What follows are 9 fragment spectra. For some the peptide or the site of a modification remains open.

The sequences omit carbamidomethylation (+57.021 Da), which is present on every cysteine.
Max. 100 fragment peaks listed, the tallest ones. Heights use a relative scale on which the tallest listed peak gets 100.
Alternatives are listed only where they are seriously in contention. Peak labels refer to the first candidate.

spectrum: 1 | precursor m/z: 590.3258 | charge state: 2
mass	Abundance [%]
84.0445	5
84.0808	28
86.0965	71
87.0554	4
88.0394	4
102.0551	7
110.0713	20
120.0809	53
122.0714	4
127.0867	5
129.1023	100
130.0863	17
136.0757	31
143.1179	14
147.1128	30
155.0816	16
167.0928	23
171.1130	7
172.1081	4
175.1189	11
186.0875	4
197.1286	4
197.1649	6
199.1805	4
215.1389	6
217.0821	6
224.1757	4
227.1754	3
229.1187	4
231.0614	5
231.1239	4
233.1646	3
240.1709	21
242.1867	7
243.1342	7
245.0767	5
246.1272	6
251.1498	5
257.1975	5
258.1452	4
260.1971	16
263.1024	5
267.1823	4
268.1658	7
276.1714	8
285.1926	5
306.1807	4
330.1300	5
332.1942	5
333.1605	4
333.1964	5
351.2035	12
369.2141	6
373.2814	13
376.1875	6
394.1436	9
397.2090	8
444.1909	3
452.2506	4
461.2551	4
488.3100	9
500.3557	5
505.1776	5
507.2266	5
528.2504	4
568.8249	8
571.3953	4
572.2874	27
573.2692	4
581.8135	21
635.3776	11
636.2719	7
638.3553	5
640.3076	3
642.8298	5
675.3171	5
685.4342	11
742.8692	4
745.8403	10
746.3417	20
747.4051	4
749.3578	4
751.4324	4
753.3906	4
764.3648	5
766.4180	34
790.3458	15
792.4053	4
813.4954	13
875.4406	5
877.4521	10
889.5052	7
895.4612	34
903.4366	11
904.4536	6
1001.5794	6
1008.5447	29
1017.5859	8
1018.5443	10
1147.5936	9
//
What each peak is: nothing assigned
Assignment: unknown

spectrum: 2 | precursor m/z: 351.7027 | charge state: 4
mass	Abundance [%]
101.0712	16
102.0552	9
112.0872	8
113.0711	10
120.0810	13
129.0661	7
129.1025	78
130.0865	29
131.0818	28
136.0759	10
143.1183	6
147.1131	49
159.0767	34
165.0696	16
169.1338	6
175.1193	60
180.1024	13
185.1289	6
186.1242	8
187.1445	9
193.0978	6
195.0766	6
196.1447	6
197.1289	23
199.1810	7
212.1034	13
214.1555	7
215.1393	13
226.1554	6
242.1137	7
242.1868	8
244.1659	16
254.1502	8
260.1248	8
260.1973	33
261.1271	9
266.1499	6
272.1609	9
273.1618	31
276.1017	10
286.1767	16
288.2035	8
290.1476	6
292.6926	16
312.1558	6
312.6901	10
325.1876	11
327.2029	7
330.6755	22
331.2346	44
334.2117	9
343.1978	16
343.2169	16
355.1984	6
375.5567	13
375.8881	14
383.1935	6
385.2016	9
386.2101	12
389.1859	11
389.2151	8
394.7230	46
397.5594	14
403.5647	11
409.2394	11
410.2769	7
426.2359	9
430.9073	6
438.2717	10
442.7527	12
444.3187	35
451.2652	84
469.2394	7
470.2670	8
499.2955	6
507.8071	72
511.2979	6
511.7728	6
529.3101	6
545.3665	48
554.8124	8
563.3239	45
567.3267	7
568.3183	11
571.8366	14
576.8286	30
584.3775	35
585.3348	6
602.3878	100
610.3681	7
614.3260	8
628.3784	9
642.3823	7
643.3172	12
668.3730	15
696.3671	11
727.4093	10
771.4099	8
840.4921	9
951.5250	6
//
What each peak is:
- 101.0712: immonium Q
- 112.0872: immonium R-NH3
- 175.1193: y1
- 197.1289: b2-CH4SO
- 261.1271: b2
- 273.1618: y4^2+
- 290.1476: y2
- 325.1876: b3-CH4SO
- 330.6755: y5^2+
- 386.2101: y6-NH3^2+
- 389.1859: b3
- 389.2151: y3
- 394.7230: y6^2+
- 438.2717: b4-CH4SO
- 442.7527: y7-NH3^2+
- 451.2652: y7^2+
- 499.2955: int. KDRV
- 563.3239: y9-NH3^2+
- 571.8366: y9^2+
- 643.3172: y5-NH3
- 771.4099: y6-NH3
Assignment: IM(+15.99)QILKDRVDR with an M+1 precursor - very high
Mods: oxidation on M2
Molecular formula: C59H107N19O18S
Theoretical neutral mass: 1401.7762 Da
Intensity explained: 27%

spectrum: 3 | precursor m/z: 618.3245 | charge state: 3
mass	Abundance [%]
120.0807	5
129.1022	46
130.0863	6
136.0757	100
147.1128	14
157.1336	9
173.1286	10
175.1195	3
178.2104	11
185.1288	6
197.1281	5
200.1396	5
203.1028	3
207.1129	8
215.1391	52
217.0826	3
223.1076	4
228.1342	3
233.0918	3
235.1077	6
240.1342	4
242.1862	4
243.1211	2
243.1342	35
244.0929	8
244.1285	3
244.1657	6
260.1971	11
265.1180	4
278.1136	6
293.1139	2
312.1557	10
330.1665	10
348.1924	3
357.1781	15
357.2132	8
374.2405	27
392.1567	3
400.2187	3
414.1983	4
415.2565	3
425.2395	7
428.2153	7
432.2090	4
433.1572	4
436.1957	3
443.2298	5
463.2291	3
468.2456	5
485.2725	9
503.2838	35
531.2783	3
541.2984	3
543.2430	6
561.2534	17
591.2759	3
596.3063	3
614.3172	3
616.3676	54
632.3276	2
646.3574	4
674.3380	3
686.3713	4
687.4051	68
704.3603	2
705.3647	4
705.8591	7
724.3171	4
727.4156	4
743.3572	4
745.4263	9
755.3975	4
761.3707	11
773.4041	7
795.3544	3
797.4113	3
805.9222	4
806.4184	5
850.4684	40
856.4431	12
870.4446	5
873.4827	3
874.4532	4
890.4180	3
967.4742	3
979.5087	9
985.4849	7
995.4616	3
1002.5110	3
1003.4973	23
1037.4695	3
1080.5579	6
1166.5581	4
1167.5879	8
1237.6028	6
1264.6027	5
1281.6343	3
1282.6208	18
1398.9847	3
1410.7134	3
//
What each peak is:
- 129.1022: y1-H2O
- 130.0863: y1-NH3
- 136.0757: immonium Y
- 147.1128: y1
- 157.1336: int. AI-CO
- 185.1288: int. AI
- 200.1396: int. NL-CO
- 207.1129: int. YA-CO
- 215.1391: a2
- 217.0826: int. ES
- 228.1342: int. NL
- 235.1077: int. YA
- 242.1862: y2-H2O
- 243.1342: b2
- 244.0929: int. EN
- 244.1285: int. KN(+0.98)
- 260.1971: y2
- 265.1180: int. EY-CO
- 293.1139: int. EY
- 312.1557: b3-H2O
- 330.1665: b3
- 348.1924: int. YAI
- 357.1781: int. IEN
- 357.2132: y3-NH3
- 374.2405: y3
- 425.2395: b4-H2O
- 428.2153: int. AIEN
- 432.2090: int. KN(+0.98)ST
- 433.1572: int. N(+0.98)STE
- 485.2725: y4-H2O
- 503.2838: y4
- 616.3676: y5
- 686.3713: b6
- 687.4051: y6
- 705.8591: y12^2+
- 755.3975: b7-H2O
- 773.4041: b7
- 805.9222: y14^2+
- 806.4184: y14^2+ isotope
- 850.4684: y7
- 856.4431: b8-H2O
- 870.4446: y15^2+
- 874.4532: b8
- 979.5087: y8
- 985.4849: b9-H2O
- 1003.4973: b9
- 1080.5579: y9
- 1166.5581: b10
- 1167.5879: y10
- 1237.6028: b11
- 1264.6027: y11-H2O
- 1282.6208: y11
- 1410.7134: y12
Assignment: LESIKN(+0.98)STEYAIENLK - very high
Mods: deamidation on N6
Molecular formula: C81H133N19O30
Theoretical neutral mass: 1851.9466 Da
Intensity explained: 79%

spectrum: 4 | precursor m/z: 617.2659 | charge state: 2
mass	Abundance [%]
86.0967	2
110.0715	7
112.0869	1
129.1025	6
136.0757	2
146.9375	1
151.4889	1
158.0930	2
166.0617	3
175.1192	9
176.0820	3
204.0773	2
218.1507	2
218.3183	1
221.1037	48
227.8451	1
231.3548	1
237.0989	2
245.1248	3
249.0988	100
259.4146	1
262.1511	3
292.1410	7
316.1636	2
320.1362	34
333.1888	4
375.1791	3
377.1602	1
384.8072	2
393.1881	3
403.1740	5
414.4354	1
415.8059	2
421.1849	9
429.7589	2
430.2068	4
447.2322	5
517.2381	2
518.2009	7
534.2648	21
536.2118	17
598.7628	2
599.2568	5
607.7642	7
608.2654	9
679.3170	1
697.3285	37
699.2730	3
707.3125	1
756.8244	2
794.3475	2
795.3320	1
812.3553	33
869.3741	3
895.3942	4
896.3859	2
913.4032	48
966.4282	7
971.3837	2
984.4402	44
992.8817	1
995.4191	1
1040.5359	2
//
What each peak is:
- 110.0715: immonium H
- 112.0869: immonium R-NH3
- 136.0757: immonium Y
- 158.0930: y1-NH3
- 175.1192: y1
- 221.1037: a2
- 245.1248: y2-NH3
- 249.0988: b2
- 262.1511: y2
- 292.1410: a3
- 316.1636: y3-NH3
- 320.1362: b3
- 333.1888: y3
- 393.1881: a4
- 403.1740: b4-H2O
- 421.1849: b4
- 430.2068: y4-NH3
- 447.2322: y4
- 517.2381: y5-NH3
- 518.2009: b5-H2O
- 534.2648: y5
- 536.2118: b5
- 607.7642: prec-H2O^2+
- 608.2654: prec-H2O^2+ isotope
- 679.3170: y6-H2O
- 697.3285: y6
- 699.2730: b6
- 794.3475: y7-H2O
- 795.3320: y7-NH3
- 812.3553: y7
- 895.3942: y8-H2O
- 896.3859: y8-H2O isotope
- 913.4032: y8
- 966.4282: y9-H2O
- 971.3837: b9
- 984.4402: y9
Assignment: (-18.01)-EHATDYSNASR with an M+1 precursor - very high
Mods: cyclisation to pyroglutamate on the N-terminus
Molecular formula: C50H73N17O20
Theoretical neutral mass: 1231.5218 Da
Intensity explained: 90%

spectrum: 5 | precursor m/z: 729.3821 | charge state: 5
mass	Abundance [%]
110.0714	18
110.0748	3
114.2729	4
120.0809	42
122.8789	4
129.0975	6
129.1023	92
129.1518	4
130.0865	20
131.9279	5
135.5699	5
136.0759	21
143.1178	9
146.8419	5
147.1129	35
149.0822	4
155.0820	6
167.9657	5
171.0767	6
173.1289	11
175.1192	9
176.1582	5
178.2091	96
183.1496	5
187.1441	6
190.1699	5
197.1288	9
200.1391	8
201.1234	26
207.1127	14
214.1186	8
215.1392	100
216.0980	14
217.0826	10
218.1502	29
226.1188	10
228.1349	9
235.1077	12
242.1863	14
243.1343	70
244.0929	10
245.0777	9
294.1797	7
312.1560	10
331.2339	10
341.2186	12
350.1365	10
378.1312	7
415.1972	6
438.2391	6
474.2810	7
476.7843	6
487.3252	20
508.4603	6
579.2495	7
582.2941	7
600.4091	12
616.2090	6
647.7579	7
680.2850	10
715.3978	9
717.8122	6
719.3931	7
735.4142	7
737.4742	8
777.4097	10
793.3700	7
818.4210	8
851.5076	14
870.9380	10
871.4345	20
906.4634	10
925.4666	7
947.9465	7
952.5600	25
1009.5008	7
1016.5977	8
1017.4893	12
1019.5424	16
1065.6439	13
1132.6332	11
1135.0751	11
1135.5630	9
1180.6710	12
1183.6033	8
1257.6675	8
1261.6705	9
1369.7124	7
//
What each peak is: nothing assigned
Assignment: none found

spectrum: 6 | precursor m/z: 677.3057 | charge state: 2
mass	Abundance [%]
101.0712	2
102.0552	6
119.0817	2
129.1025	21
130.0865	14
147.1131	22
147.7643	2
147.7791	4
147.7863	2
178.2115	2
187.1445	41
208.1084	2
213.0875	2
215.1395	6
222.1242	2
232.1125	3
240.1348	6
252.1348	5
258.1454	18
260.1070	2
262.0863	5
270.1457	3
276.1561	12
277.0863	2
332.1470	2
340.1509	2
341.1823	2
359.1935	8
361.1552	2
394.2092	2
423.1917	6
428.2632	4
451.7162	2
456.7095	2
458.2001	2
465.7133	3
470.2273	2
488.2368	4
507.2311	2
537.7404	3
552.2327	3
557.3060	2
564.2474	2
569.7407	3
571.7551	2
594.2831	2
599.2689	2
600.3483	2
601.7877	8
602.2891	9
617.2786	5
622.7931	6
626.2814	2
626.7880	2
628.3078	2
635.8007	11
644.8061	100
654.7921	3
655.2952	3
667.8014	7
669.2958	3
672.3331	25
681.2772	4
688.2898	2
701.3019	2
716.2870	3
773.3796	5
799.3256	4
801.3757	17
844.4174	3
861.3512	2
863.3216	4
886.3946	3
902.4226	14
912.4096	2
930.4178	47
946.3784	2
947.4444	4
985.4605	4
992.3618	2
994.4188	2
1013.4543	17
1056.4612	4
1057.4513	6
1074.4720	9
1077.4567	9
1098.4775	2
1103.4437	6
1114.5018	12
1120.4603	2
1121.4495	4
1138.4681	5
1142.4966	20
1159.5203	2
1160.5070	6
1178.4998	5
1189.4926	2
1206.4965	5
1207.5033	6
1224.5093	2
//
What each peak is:
- 102.0552: immonium E
- 129.1025: y1-H2O
- 130.0865: y1-NH3
- 147.1131: y1
- 187.1445: a2
- 215.1395: b2
- 258.1454: y2-H2O
- 276.1561: y2
- 277.0863: int. EM(+15.99)
- 359.1935: y3-CH4SO
- 423.1917: y3
- 428.2632: b4
- 456.7095: b8-H2O^2+
- 458.2001: int. GRED
- 465.7133: b8^2+
- 488.2368: y4-CH4SO
- 537.7404: y9-CH4SO^2+
- 552.2327: y4
- 557.3060: b5
- 569.7407: y9^2+
- 594.2831: y10-CH4SO^2+
- 617.2786: y10-H2O^2+
- 626.2814: y10^2+
- 626.7880: y10^2+ isotope
- 644.8061: prec-CH4SO^2+
- 667.8014: prec-H2O^2+
- 672.3331: b6
- 681.2772: y5
- 773.3796: a7
- 801.3757: b7
- 861.3512: y7-CH4SO
- 902.4226: a8
- 912.4096: b8-H2O
- 930.4178: b8
- 1013.4543: b9-CH4SO
- 1074.4720: y9-CH4SO
- 1077.4567: b9
- 1120.4603: y9-H2O
- 1121.4495: y9-NH3
- 1138.4681: y9
- 1142.4966: b10-CH4SO
- 1178.4998: a10
- 1206.4965: b10
- 1207.5033: b10 isotope
Assignment: TIGREDEEM(+15.99)EK with an M+1 precursor - very high
Mods: oxidation on M9
Molecular formula: C53H89N15O24S
Theoretical neutral mass: 1351.5926 Da
Intensity explained: 73%

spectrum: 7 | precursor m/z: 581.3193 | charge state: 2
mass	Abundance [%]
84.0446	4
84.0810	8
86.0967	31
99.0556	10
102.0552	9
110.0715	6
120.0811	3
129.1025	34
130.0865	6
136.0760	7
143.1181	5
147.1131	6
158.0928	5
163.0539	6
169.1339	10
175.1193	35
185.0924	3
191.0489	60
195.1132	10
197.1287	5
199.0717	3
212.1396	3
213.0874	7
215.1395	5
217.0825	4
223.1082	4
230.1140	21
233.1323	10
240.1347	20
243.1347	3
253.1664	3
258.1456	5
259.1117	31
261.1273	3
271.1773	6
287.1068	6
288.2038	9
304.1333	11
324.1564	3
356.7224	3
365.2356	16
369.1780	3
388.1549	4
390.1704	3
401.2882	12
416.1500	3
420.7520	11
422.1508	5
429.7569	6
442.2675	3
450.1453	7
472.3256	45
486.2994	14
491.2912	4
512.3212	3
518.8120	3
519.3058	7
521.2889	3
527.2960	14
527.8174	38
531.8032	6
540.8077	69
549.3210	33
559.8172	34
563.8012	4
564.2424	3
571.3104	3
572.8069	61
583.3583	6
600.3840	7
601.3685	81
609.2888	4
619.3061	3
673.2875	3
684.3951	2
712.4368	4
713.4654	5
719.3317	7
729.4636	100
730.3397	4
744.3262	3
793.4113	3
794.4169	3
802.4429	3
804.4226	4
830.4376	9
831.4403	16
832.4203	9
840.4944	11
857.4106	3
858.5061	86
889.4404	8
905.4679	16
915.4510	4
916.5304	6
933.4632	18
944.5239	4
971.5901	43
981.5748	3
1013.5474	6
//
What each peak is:
- 84.0446: immonium E-H2O
- 84.0810: immonium K-NH3
- 86.0967: immonium L/I
- 102.0552: immonium E
- 158.0928: y1-NH3
- 175.1193: y1
- 271.1773: y2-NH3
- 288.2038: y2
- 356.7224: y6-NH3^2+
- 365.2356: y6^2+
- 401.2882: y3
- 420.7520: y7-H2O^2+
- 429.7569: y7^2+
- 442.2675: int. KEAI
- 472.3256: y4
- 486.2994: y8^2+
- 583.3583: y5-H2O
- 601.3685: y5
- 712.4368: y6-NH3
- 729.4636: y6
- 840.4944: y7-H2O
- 858.5061: y7
- 971.5901: y8
Assignment: (+42.01)-M(+15.99)IEKEAIIR with an M+1 precursor - high
Mods: acetylation on the N-terminus and oxidation on M1
Molecular formula: C50H89N13O16S
Theoretical neutral mass: 1159.6271 Da
Intensity explained: 41%

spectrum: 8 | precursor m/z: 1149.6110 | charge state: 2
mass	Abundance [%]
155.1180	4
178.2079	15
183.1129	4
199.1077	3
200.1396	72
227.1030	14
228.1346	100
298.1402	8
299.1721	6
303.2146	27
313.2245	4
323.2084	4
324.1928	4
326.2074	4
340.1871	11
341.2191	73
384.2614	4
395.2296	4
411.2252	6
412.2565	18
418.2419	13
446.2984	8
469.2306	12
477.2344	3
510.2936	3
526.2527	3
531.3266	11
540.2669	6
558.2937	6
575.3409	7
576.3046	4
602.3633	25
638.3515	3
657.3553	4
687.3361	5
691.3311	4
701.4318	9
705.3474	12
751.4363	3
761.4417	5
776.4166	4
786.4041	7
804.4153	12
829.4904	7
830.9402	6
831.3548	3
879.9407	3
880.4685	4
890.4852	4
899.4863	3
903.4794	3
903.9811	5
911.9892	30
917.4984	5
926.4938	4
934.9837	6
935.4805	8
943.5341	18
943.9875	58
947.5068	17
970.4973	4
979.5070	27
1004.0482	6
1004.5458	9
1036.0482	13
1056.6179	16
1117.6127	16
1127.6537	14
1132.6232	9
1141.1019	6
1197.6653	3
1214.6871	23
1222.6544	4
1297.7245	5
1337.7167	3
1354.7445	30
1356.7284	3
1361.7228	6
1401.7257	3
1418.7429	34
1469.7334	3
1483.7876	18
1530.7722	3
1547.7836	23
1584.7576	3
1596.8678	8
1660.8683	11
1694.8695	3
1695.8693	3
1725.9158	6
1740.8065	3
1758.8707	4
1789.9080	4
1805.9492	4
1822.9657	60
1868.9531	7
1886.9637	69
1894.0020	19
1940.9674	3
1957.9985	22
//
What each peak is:
- 199.1077: int. PE-CO
- 200.1396: a2
- 227.1030: int. PE
- 228.1346: b2
- 298.1402: int. APE
- 299.1721: int. ALN
- 303.2146: y2
- 313.2245: a3
- 323.2084: b3-H2O
- 324.1928: b3-NH3
- 340.1871: int. PEL
- 341.2191: b3
- 384.2614: a4
- 395.2296: b4-NH3
- 411.2252: int. IAPE
- 412.2565: b4
- 418.2419: y3
- 469.2306: int. PELE
- 526.2527: int. PELEG
- 531.3266: y4
- 602.3633: y5
- 638.3515: b6
- 701.4318: y6
- 751.4363: b7
- 829.4904: y7
- 830.9402: y15^2+
- 911.9892: y17-CH4SO^2+
- 934.9837: y17-H2O^2+
- 935.4805: y17-NH3^2+
- 943.5341: y8
- 943.9875: y17^2+
- 947.5068: y18-CH4SO^2+
- 970.4973: y18-H2O^2+
- 979.5070: y18^2+
- 1004.0482: y19-CH4SO^2+
- 1004.5458: y19-CH4SO^2+ isotope
- 1036.0482: y19^2+
- 1056.6179: y9
- 1117.6127: prec-CH4SO^2+
- 1127.6537: y10
- 1141.1019: prec-NH3^2+
- 1197.6653: y11-NH3
- 1214.6871: y11
- 1297.7245: y12-CH4SO
- 1354.7445: y13-CH4SO
- 1361.7228: y12
- 1401.7257: y13-NH3
- 1418.7429: y13
- 1469.7334: b14
- 1483.7876: y14-CH4SO
- 1530.7722: y14-NH3
- 1547.7836: y14
- 1596.8678: y15-CH4SO
- 1660.8683: y15
- 1725.9158: y16-CH4SO
- 1789.9080: y16
- 1822.9657: y17-CH4SO
- 1868.9531: y17-H2O
- 1886.9637: y17
- 1894.0020: y18-CH4SO
- 1940.9674: y18-NH3
- 1957.9985: y18
Assignment: NIIAPELEGM(+15.99)SALNQVAIDRK - very high
Mods: oxidation on M10
Molecular formula: C98H168N28O33S
Theoretical neutral mass: 2297.2049 Da
Intensity explained: 85%

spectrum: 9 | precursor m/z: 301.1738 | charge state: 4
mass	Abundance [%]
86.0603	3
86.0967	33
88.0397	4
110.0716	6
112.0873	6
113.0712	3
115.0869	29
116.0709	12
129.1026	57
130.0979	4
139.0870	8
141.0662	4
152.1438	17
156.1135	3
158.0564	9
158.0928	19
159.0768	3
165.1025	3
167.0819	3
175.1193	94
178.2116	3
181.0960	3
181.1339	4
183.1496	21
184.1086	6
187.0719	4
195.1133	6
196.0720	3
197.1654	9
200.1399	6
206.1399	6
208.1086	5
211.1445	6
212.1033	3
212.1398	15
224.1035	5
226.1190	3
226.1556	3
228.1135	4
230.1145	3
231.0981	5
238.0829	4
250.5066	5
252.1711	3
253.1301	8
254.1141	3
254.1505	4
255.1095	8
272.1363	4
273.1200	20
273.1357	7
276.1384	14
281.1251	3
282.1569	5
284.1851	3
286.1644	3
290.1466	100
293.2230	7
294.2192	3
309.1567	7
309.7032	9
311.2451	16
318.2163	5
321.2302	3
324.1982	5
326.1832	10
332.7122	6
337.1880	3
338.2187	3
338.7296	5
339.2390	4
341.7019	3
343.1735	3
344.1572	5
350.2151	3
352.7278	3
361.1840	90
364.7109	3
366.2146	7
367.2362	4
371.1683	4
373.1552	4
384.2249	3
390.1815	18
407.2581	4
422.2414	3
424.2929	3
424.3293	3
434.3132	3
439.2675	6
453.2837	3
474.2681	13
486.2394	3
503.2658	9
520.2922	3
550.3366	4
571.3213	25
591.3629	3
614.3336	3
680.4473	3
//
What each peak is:
- 86.0967: immonium L/I
- 88.0397: immonium D
- 112.0873: immonium R-NH3
- 158.0928: y1-NH3
- 159.0768: int. AD-CO
- 175.1193: y1
- 181.0960: y3^2+
- 183.1496: int. PL-CO
- 187.0719: int. AD
- 211.1445: int. PL
- 212.1398: b2-CH4SO
- 226.1556: int. KP
- 272.1363: y2-H2O
- 273.1200: y2-NH3
- 276.1384: b2
- 286.1644: y5^2+
- 290.1466: y2
- 326.1832: b3-CH4SO
- 339.2390: int. IKP
- 341.7019: y6-NH3^2+
- 343.1735: y3-H2O
- 344.1572: y3-NH3
- 350.2151: y6^2+
- 361.1840: y3
- 364.7109: b6^2+
- 373.1552: b3-NH3
- 390.1815: b3
- 439.2675: b4-CH4SO
- 453.2837: int. NIKP
- 474.2681: y4
- 486.2394: b4-NH3
- 503.2658: b4
- 571.3213: y5
- 614.3336: b5-NH3
Assignment: M(+15.99)KNIKPLADR - very high
Mods: oxidation on M1
Molecular formula: C51H92N16O15S
Theoretical neutral mass: 1200.6649 Da
Intensity explained: 58%

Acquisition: The material is from Borreliella burgdorferi. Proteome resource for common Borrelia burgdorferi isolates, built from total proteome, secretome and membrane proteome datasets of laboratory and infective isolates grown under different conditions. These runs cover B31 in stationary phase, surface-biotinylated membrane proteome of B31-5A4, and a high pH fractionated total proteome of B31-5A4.